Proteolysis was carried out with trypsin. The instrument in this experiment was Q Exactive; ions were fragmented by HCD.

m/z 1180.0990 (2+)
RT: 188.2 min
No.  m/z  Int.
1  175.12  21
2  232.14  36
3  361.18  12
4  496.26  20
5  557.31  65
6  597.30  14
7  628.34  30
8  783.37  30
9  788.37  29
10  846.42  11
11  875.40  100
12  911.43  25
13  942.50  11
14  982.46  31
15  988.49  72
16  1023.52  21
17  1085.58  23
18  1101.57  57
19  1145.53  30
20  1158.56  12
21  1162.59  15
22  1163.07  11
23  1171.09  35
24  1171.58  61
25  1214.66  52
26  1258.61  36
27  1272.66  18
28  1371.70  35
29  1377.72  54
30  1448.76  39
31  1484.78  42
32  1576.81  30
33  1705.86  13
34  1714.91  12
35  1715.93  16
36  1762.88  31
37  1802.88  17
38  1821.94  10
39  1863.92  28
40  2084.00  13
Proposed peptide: KFGYTGEQAYLLLSC[Carbamidomethyl]APVEGR (0.99)
Modifications: carbamidomethylation on C15; Elemental formula: C106H163N27O32S; Monoisotopic mass: 2358.1678 Da; Precursor mass error: +6.6 ppm; Intensity explained: 87%; Bonds covered: 17 of 20; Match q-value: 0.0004; Order not fixed by the main ion series: K1-F2, G3-Y4, P17-V18
Peak identities: y8 875.40, y9 988.49, y5 557.31, parent-NH3++ 1171.58, y10 1101.57, y12 1377.72, y11 1214.66, b13 1484.78, y13 1448.76, y2 232.14, b11 1258.61, b12 1371.70, parent-H2O++ 1171.09, b9 982.46, y16 1762.88, y6 628.34, b7 783.37, b10 1145.53, y14 1576.81, y7 788.37, y17 1863.92, b8 911.43, y1 175.12, b4 496.26, b16 1802.88, b5 597.30, y19 2084.00, y15 1705.86, y3 361.18